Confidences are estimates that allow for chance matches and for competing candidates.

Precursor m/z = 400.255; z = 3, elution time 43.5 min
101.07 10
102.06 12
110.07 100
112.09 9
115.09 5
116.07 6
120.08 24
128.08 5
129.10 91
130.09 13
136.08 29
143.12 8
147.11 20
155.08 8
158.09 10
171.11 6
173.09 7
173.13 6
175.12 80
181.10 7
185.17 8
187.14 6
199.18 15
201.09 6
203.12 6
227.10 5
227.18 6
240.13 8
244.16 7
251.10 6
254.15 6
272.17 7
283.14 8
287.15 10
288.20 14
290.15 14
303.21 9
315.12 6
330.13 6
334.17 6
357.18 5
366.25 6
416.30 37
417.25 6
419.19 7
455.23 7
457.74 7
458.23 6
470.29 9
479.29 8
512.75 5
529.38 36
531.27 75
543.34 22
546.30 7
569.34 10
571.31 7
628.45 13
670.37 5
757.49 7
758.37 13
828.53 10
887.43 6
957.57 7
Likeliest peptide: IKEAEVIIRK (confident, 99%)
Modified residues: none; Molecular formula: C54H99N15O15; Calculated mass: 1197.7445 Da; Intensity explained: 34%
Annotated peaks: immonium E (102.06), immonium R-NH3 (112.09), y1-H2O+ (129.10), y1-NH3+ (130.09), y1+ (147.11), y2+ (303.21), internal EAE (330.13), y3+ (416.30), y8-H2O++ (470.29), y8++ (479.29), y4+ (529.38), y9++ (543.34), b5+ (571.31), y5+ (628.45), b6+ (670.37), y6+ (757.49), y7+ (828.53), y8+ (957.57)

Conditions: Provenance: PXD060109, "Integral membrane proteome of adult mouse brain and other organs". Origin (species): Mus musculus. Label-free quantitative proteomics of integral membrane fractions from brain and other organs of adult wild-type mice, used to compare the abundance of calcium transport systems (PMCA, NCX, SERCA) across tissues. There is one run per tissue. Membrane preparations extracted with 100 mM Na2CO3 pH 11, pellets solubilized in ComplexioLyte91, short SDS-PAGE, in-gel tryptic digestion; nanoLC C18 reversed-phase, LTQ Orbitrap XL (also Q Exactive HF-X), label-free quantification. The enzyme used for digestion was trypsin.